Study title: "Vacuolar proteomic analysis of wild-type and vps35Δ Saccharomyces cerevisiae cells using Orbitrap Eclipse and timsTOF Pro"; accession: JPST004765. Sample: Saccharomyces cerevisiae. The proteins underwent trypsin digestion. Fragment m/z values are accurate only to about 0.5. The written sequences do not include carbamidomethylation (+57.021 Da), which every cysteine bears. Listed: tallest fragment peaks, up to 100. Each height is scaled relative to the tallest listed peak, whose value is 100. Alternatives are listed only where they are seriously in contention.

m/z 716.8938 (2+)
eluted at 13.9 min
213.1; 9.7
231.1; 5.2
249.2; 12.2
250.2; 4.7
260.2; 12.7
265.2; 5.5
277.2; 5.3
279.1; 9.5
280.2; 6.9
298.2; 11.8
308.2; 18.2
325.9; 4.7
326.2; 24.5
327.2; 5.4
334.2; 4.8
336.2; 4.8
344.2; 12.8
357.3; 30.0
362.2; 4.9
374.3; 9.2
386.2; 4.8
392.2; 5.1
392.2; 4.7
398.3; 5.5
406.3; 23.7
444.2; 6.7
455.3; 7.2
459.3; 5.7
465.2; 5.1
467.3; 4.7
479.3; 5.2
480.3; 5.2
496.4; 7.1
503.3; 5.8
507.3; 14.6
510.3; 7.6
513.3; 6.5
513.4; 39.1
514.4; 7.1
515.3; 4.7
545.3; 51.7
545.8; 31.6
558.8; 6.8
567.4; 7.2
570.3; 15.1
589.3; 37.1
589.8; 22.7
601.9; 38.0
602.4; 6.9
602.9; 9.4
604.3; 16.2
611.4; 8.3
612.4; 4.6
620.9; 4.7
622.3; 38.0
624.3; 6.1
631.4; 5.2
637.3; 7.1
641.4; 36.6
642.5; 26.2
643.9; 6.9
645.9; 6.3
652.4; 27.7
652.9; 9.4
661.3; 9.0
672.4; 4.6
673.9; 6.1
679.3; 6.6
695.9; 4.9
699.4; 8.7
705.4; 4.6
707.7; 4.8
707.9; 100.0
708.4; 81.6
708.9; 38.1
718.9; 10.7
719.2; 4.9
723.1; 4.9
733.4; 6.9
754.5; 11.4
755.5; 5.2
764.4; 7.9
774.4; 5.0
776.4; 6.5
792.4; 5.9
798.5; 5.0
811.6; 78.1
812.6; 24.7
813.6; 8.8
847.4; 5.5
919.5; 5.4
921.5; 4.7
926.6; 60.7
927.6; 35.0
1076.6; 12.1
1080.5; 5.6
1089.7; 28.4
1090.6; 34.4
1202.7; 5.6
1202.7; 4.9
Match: ETIYDGIQRPLK
Reliability: confident, 99%
Precursor error: +0.6 ppm | Share of listed intensity explained: 54% | Cleavages seen: 10 of 11 | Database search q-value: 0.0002 | Protein match: V-type proton ATPase catalytic subunit A (VMA1, P17255) | Taxon: Saccharomyces cerevisiae | Neutral mass: 1431.773 Da | Residues whose order the peaks leave open: L11-K12
Annotated peaks:
b2-H2O	213.1
b2	231.1
y2	260.2
b3-H2O	326.2
b3	344.2
y3	357.3
y7(2+)	406.3
a4	479.3
y4-NH3	496.4
b4	507.3
y4	513.4
y4 13C	514.4
y9(2+)	545.3
y10(2+)	601.9
b5-H2O	604.3
b5	622.3
y5	641.4
y11(2+)	652.4
b6-H2O	661.3
b6	679.3
prec-H2O(2+)	707.9
y6	754.5
y6 13C	755.5
a7	764.4
b7-H2O	774.4
b7	792.4
y7	811.6
y7 13C	812.6
y8	926.6
y8 13C	927.6
b9	1076.6
y9	1089.7
y10	1202.7